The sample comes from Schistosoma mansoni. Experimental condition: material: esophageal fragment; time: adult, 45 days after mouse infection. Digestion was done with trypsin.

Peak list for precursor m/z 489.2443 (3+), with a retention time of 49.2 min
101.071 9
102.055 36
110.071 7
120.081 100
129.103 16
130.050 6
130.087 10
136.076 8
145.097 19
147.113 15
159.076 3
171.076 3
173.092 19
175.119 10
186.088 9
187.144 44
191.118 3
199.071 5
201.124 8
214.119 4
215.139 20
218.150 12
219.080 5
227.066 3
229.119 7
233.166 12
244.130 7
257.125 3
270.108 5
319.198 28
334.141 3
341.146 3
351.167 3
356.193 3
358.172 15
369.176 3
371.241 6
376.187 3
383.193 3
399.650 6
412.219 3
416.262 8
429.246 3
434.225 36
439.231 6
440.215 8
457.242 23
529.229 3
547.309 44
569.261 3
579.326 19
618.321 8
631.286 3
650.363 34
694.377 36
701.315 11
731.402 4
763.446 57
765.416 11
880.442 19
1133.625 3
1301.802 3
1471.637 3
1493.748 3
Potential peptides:
1. TAANVEDAFIDTAK [almost certain, 99%]
Mods: none; Theoretical neutral mass: 1464.7096 Da; Intensity explained: 62%; Protein's organism: Schistosoma mansoni; Precursor neutral mass: 1464.711 Da
Ions assigned:
m/z 147.113: y1
m/z 218.150: y2
m/z 319.198: y3
m/z 434.225: y4
m/z 547.309: y5
m/z 694.377: y6
m/z 765.416: y7
m/z 880.442: y8
m/z 173.092: b2
m/z 244.130: b3
m/z 358.172: b4
m/z 457.242: b5
m/z 701.315: b7
m/z 129.103: y1-H2O
m/z 130.087: y1-NH3
m/z 201.124: y2-NH3
m/z 341.146: b4-NH3
m/z 439.231: b5-H2O
m/z 440.215: b5-NH3
m/z 569.261: b6-NH3
m/z 145.097: a2
m/z 429.246: a5
m/z 186.088: internal AN
m/z 214.119: internal NV
m/z 229.119: internal VE
m/z 257.125: internal AAN
m/z 334.141: internal DAF
m/z 356.193: internal AANV
m/z 376.187: internal FID
m/z 102.055: immonium E
m/z 120.081: immonium F
Probably co-isolated: TLLAYVAAR (2+), giving y1 175.119, b2 215.139, y4 416.262, y5 579.326, y6 650.363, y7 763.446